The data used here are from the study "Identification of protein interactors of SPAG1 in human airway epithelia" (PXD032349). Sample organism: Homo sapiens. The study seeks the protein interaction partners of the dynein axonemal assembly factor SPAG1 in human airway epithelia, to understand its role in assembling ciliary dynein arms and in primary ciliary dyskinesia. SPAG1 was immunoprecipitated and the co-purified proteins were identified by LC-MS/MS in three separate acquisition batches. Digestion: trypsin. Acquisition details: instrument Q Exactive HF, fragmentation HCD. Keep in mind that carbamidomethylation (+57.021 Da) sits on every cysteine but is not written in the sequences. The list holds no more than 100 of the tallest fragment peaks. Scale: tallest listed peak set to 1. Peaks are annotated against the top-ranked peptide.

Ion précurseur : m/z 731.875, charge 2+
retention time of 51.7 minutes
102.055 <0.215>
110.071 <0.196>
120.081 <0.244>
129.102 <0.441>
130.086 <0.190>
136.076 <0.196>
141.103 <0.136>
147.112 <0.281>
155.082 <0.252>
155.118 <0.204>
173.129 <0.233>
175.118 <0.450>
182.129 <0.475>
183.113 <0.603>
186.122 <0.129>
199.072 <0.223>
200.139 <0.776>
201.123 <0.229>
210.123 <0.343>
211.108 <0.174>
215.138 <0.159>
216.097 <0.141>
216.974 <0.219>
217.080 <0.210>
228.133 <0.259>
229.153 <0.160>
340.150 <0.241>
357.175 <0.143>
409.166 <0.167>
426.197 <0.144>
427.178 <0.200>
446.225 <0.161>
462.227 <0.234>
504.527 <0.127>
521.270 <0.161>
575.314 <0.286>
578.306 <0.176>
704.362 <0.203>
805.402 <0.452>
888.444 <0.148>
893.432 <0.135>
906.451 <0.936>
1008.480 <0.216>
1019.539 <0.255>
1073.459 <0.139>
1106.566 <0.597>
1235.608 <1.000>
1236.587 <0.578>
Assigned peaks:
102.055 Imm-E
173.129 SL-CO internal
175.118 y1
183.113 SL-H2O internal
199.072 ES-H2O internal
200.139 a2
201.123 SL internal
210.123 b2-H2O
211.108 b2-NH3
215.138 LT internal
217.080 ES internal
228.133 b2
340.150 b3-NH3
357.175 b3
426.197 b4-H2O
427.178 b4-NH3
462.227 y4
575.314 y5
704.362 y6
805.402 y7
906.451 y8
1019.539 y9
1106.566 y10
1235.608 y11
Leading candidate: QVESLTTELSAER
Assignment confidence: 99%
Modifications: none
Monoisotopic mass: 1461.7311 Da
Backbone bonds with an ion: 9 of 12
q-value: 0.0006
Specificity: one end was not made by the enzyme